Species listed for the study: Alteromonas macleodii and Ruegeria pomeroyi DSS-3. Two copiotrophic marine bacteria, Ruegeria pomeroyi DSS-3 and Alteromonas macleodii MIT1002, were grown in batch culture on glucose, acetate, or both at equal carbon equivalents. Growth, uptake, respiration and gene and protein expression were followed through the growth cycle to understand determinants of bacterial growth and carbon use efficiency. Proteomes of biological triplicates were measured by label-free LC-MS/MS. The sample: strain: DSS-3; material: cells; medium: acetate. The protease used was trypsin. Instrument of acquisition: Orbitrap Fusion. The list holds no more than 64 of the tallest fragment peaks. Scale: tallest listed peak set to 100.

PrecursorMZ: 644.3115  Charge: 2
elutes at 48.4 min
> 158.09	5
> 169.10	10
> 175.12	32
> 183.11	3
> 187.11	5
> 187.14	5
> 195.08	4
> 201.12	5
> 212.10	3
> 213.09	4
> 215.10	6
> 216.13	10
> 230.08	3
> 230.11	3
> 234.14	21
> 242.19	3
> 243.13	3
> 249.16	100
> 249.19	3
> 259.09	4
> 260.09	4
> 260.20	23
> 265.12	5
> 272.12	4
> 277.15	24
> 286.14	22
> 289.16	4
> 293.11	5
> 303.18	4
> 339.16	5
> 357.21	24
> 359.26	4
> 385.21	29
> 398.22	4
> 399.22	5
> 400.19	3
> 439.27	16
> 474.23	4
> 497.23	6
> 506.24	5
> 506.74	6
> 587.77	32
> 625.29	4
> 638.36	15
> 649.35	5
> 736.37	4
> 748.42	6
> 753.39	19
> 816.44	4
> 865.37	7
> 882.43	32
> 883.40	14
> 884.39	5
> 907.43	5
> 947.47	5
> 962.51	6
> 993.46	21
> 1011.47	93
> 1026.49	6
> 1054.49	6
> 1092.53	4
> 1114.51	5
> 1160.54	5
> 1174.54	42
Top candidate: LYEEDRTFSK (confident)
Chemical formula: C57H86N14O20; Theoretical neutral mass: 1286.6143 Da; Matched intensity: 58%; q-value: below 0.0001; Organism: Ruegeria pomeroyi; Order not fixed by the main ion series: R6-F8, S9-K10
Fragment assignments: a2 (249.16) | y8 (1011.47) | y9 (1174.54) | y9(2+) (587.77) | y7 (882.43) | b2 (277.15) | y2 (234.14) | y8-H2O (993.46) | y6 (753.39) | y5 (638.36) | y2-H2O (216.13) | b8 (1054.49) | a8 (1026.49) | y8-H2O(2+) (497.23) | y8(2+)+i (506.74) | y8(2+) (506.24) | int YE-CO (265.12) | int YE (293.11) | int EE (259.09) | y6-NH3 (736.37)